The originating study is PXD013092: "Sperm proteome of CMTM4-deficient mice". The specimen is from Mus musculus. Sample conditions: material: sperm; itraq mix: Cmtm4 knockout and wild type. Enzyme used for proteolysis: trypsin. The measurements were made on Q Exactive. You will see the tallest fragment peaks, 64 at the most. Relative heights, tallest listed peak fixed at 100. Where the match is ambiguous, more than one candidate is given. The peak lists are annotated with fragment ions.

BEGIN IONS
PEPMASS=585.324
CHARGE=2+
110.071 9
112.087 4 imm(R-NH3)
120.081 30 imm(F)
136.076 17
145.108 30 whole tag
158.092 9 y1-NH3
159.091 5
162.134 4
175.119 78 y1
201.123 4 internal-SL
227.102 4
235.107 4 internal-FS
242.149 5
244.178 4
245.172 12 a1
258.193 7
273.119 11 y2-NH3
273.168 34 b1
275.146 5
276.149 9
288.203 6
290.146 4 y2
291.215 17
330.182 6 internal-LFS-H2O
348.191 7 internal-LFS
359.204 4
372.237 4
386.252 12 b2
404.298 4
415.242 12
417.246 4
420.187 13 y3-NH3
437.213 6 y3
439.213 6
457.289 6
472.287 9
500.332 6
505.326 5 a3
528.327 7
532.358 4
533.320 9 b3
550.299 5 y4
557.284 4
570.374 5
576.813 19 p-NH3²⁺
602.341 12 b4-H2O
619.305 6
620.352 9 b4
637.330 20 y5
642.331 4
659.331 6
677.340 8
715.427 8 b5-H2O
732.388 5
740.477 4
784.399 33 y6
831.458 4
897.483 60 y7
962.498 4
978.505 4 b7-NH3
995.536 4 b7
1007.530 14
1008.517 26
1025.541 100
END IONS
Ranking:
#1 [+144.1021]-QLFSLFDR (0.99)
Molecular formula: C52[13C]3H84N13[15N]O14; Monoisotopic mass: 1168.6362 Da; Matched intensity: 57%; From protein: Lysophosphatidylcholine acyltransferase 2B (Lpcat2b, Q9D5U0); Position in protein: 394-401; Taxon: Mus musculus; Precursor neutral mass: 1168.633 Da